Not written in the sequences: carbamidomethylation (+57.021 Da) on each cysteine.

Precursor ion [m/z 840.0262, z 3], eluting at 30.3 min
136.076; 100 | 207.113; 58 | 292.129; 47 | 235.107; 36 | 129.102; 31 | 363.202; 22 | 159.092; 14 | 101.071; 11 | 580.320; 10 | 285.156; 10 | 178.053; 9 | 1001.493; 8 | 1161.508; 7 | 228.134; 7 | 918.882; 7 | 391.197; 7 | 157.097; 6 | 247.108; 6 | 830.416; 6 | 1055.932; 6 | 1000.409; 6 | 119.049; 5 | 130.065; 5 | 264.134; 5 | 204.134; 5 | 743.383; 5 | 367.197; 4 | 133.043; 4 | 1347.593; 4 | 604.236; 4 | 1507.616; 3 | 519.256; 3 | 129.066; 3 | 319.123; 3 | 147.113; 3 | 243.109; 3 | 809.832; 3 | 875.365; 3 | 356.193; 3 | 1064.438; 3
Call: YAGVQYSNQCWCGNSYGRYGK [very high]
Modified residues: only the fixed ones; Molecular formula: C109H152N32O34S2; Theoretical neutral mass: 2517.0590 Da; Mass error: -0.9 ppm; Matched intensity: 92%; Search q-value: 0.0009
Peak assignments: [(101.071, "imm. Q"), (129.066, "internal-AG"), (129.102, "y(1)-H2O"), (133.043, "imm. C(cam)"), (136.076, "imm. Y"), (147.113, "y(1)"), (157.097, "internal-GV"), (159.092, "imm. W"), (204.134, "y(2)"), (207.113, "a(2)"), (228.134, "internal-VQ"), (235.107, "b(2)"), (243.109, "internal-NQ"), (264.134, "a(3)"), (285.156, "internal-GVQ"), (292.129, "b(3)"), (356.193, "internal-AGVQ"), (363.202, "a(4)"), (367.197, "y(3)"), (391.197, "b(4)"), (519.256, "b(5)"), (580.320, "y(5)"), (743.383, "y(6)"), (809.832, "y(13)-NH3²⁺"), (830.416, "y(7)"), (875.365, "y(14)²⁺"), (918.882, "y(15)²⁺"), (1000.409, "y(16)²⁺"), (1055.932, "y(17)-NH3²⁺"), (1064.438, "y(17)²⁺"), (1161.508, "y(10)"), (1347.593, "y(11)"), (1507.616, "y(12)")]

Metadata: The specimen is from Macrostomum lignano. The sample: strain: DV1; material: adhesive footprints. Digest: trypsin. Fragmentation: HCD; instrument: Q Exactive.